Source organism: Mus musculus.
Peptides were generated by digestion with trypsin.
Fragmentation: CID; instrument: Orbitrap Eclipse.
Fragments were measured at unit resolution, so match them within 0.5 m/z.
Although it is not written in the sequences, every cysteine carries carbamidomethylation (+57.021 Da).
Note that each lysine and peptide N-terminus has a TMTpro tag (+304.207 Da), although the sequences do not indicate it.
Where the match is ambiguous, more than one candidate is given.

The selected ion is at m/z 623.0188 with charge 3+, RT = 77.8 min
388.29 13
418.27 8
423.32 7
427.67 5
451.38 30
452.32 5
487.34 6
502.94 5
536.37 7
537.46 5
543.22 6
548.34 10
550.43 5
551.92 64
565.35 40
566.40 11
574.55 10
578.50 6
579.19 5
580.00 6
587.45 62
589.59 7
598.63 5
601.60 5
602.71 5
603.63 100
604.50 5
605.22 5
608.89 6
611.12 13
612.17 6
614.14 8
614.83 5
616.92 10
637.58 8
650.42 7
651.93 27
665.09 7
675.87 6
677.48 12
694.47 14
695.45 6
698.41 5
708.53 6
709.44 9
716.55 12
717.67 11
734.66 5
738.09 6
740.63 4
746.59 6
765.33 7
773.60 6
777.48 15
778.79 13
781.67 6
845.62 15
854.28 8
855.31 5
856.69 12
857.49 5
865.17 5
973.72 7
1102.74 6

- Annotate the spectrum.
  451.38: y1 +K
565.35: y2 +N
694.47: y3 +E
418.27: b1 +L
603.63: b3 +QG
716.55: b4 +L
845.62: b5 +E
973.72: b6 +Q
1102.74: b7 +E
551.92: b7 2+
587.45: b8 2+ +A
651.93: b9 2+ +E
548.34: y2-NH3
677.48: y3-NH3
452.32: y1 iso1
566.40: y2 iso1
604.50: b3 iso1
695.45: y3 iso1

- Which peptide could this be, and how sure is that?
    LQGLEQEAENK (0.99)